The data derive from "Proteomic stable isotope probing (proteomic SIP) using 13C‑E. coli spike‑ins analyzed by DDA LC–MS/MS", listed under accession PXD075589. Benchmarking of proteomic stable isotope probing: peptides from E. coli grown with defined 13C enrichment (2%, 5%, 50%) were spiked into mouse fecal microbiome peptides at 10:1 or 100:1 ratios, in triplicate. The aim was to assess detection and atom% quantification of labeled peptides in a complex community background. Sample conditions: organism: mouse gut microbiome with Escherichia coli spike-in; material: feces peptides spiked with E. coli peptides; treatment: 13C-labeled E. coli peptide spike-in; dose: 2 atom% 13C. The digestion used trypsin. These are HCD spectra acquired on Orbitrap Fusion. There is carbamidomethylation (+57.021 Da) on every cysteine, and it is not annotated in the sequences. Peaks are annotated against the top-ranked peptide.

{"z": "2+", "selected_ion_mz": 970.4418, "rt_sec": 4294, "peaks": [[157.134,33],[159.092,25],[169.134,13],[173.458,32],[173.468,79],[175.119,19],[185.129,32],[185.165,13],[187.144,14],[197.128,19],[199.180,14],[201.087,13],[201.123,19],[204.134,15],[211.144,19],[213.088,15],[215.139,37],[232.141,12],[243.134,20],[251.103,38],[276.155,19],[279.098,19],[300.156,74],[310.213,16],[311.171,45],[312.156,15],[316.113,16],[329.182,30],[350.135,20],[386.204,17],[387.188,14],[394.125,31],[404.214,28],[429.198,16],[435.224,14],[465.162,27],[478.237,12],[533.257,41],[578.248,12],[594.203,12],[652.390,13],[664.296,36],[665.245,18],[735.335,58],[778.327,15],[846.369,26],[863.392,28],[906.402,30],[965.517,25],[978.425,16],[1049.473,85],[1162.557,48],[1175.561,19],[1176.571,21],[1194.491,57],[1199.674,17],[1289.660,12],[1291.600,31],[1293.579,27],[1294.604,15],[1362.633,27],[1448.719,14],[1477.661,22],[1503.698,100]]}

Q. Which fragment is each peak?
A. 276.16 -> y2; 404.21 -> y3; 533.26 -> y4; 664.30 -> y5; 735.34 -> y6; 863.39 -> y7; 1049.47 -> y8; 1162.56 -> y9; 1291.60 -> y10; 1362.63 -> y11; 1477.66 -> y12; 185.13 -> b2; 300.16 -> b3; 578.25 -> b5; 778.33 -> b7; 386.20 -> y3-18; 387.19 -> y3-17; 846.37 -> y7-17; 157.13 -> a2; 316.11 -> internal DAE; 350.14 -> internal ADY; 394.13 -> internal DYD; 429.20 -> internal DAEL; 465.16 -> internal ADYD; 159.09 -> immonium W

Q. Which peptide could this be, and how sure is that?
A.
* IADYDAELWQAMEQEK (confident)

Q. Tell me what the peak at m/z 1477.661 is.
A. mz=1477.661; ion=y12; description=the last 12 residues (DAELWQAMEQEK), charge 1+